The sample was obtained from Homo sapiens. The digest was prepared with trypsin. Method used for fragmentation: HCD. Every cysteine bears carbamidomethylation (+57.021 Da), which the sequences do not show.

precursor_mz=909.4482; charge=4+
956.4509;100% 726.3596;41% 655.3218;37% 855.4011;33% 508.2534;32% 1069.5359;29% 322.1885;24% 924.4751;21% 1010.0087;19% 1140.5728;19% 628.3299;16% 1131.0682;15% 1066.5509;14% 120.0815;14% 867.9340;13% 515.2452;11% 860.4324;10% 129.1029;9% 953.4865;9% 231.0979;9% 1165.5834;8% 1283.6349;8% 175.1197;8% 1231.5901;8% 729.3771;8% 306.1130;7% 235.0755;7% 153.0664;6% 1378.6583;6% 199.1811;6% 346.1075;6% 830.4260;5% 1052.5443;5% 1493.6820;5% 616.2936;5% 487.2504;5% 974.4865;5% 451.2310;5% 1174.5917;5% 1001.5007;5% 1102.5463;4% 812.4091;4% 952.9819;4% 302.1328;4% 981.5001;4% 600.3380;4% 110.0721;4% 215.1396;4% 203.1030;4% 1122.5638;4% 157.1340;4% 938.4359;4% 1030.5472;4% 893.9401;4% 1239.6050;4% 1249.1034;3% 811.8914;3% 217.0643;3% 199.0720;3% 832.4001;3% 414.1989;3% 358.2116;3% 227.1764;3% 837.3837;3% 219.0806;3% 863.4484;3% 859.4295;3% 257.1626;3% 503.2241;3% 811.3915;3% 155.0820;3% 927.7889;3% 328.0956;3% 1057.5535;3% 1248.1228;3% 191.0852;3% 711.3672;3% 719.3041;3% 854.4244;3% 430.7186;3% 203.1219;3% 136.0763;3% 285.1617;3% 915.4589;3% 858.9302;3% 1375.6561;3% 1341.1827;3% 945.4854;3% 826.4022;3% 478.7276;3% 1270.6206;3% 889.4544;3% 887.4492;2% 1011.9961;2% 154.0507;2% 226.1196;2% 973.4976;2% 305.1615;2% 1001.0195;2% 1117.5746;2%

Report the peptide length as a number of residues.
33 amino acid residues.

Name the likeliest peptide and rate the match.
MVFHITTGSQEFDKLLGGGIESM(+15.99)AITEAFGEFR
Probability correct: 99%
Close rivals: none found

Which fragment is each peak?
175.1197 = y1; 322.1885 = y2; 451.2310 = y3; 226.1196 = y3++; 508.2534 = y4; 655.3218 = y5; 726.3596 = y6; 855.4011 = y7; 956.4509 = y8; 478.7276 = y8++; 1069.5359 = y9; 1140.5728 = y10; 515.2452 = b4; 628.3299 = b5; 729.3771 = b6; 830.4260 = b7; 887.4492 = b8; 974.4865 = b9; 1102.5463 = b10; 1231.5901 = b11; 616.2936 = b11++; 1378.6583 = b12; 1493.6820 = b13; 811.3915 = b14++; 867.9340 = b15++; 924.4751 = b16++; 952.9819 = b17++; 981.5001 = b18++; 1010.0087 = b19++; 1066.5509 = b20++; 711.3672 = b20+++; 1131.0682 = b21++; 1174.5917 = b22++; 832.4001 = b23+++; 1283.6349 = b24++; 305.1615 = y2-NH3; 938.4359 = y8-H2O; 1122.5638 = y10-H2O; 812.4091 = b7-H2O; 858.9302 = b15-H2O++; 1001.5007 = b19-NH3++; 1057.5535 = b20-H2O++; 1165.5834 = b22-H2O++; 203.1219 = a2; 487.2504 = a4; 600.3380 = a5; 191.0852 = int M(+15.99)A-CO; 199.1811 = int LL-CO; 203.1030 = int TT; 215.1396 = int IT; 217.0643 = int SM(+15.99)-H2O; 219.0806 = int M(+15.99)A; 227.1764 = int LL; 231.0979 = int TE; 235.0755 = int SM(+15.99); 306.1130 = int SM(+15.99)A; 110.0721 = imm(H); 120.0815 = imm(F); 811.8914 = b14++ isotope; 859.4295 = b15-H2O++ isotope; 953.4865 = b17++ isotope

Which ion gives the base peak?
The ion y8 accounts for m/z 956.4509: the last 8 residues (TEAFGEFR), charge 1+.